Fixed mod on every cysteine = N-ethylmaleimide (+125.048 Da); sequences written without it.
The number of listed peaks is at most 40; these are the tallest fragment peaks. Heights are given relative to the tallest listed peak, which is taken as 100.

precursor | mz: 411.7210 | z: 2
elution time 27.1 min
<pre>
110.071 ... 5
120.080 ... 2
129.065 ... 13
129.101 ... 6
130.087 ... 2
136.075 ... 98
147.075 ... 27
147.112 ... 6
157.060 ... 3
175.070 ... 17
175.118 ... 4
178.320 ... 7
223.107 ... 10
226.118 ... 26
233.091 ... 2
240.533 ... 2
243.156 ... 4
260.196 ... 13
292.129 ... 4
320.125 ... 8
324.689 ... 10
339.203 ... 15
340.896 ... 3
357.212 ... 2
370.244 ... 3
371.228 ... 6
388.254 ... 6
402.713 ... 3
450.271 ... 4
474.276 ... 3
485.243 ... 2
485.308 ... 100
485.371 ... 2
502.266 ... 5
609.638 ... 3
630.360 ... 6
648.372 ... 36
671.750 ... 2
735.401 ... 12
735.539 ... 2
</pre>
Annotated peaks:
y1 +K: 147.11
y2 +I: 260.20
y3 +Q: 388.25
y4 +P: 485.31
y4++: 243.16
y5 +Y: 648.37
y5++: 324.69
y6 +S: 735.40
b2 +SS: 175.07
y1-H2O: 129.10
y1-NH3: 130.09
y3-H2O: 370.24
y3-NH3: 371.23
b2-H2O: 157.06
b3-H2O: 320.13
a2: 147.08
precursor-H2O++: 402.71
internal PQ: 226.12
internal PQI: 339.20
internal YPQI: 502.27
imm(Y): 136.08
Proposed sequence: SSYPQIK
P(correct): 99%
Next best: n/a
PTMs: none
Elemental formula: C37H59N9O12
Calculated monoisotopic mass: 821.4283 Da
Precursor mass error: -1.1 ppm
Matched intensity: 84%
Backbone bonds with an ion: 6 of 6
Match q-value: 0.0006
Species: Rhodotorula toruloides
Neutral mass: 821.427 Da

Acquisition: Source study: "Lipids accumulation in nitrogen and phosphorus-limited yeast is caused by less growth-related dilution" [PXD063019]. Species listed for the study: Yarrowia lipolytica and Rhodotorula toruloides. Conditions of this sample: strain: IFO0880; material: cells; method: label-free data-dependent acquisition, Orbitrap Fusion Lumos. Cleaved with trypsin. The data were collected using HCD fragmentation.